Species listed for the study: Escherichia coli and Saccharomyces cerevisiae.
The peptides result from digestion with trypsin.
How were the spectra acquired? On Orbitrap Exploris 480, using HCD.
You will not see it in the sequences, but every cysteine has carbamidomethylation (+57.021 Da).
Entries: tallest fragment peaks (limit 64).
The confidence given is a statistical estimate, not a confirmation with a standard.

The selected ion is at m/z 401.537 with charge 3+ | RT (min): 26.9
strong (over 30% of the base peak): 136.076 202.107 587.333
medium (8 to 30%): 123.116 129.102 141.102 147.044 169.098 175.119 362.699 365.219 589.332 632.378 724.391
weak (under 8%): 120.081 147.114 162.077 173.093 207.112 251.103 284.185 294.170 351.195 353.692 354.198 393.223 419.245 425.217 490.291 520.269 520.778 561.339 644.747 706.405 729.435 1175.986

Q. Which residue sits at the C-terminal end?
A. Arginine (R)

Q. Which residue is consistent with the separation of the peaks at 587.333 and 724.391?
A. Gap 137.058: histidine (H), residue mass 137.059.

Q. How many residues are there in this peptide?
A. The peptide is 10 residues long.

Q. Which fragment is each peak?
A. 175.12 y1 +R, 419.25 y3 +ML, 587.33 y5 +PA, 294.17 y5++, 724.39 y6 +H, 362.70 y6++, 520.27 y9++ +DSL, 251.10 a2, 141.10 int(PA-CO), 169.10 int(PA), 136.08 imm. Y

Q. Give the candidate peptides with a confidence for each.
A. {"YDSLHPAMLR": "confident"}